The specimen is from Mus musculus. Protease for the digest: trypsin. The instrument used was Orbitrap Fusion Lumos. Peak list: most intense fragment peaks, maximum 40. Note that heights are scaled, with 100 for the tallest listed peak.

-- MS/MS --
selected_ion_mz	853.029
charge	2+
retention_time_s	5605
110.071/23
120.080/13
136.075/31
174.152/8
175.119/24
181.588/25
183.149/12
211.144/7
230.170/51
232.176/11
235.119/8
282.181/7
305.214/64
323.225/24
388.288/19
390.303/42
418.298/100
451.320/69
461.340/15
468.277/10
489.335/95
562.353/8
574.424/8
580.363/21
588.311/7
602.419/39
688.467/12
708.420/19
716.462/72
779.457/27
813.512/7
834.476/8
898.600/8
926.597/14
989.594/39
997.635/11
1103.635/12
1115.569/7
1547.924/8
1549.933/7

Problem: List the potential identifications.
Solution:
  (+304.21)-LALNPLAQEK(+304.21) | 99%

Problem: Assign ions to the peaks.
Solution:
int PL-CO 183.149
int PL 211.144
int PLA 282.181
intact tag 305.214
a1 390.303
b1 418.298
y1 451.320
a2 461.340
b2 489.335
y2-H2O 562.353
a3 574.424
y2 580.363
b3 602.419
a4 688.467
y3 708.420
b4 716.462
y4 779.457
b5 813.512
a6 898.600
b6 926.597
y6 989.594
b7 997.635
y7 1103.635

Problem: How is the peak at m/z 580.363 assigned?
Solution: The identity of the m/z 580.363 peak is y2: the last 2 residues (EK), charge 1+.

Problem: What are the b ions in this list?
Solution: b1, b2, b3, b4, b5, b6 and b7.

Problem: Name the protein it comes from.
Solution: 2',5'-phosphodiesterase 12 (Pde12, Q3TIU4), residues 417 to 426.

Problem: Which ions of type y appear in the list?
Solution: y1, y2, y3, y4, y6 and y7.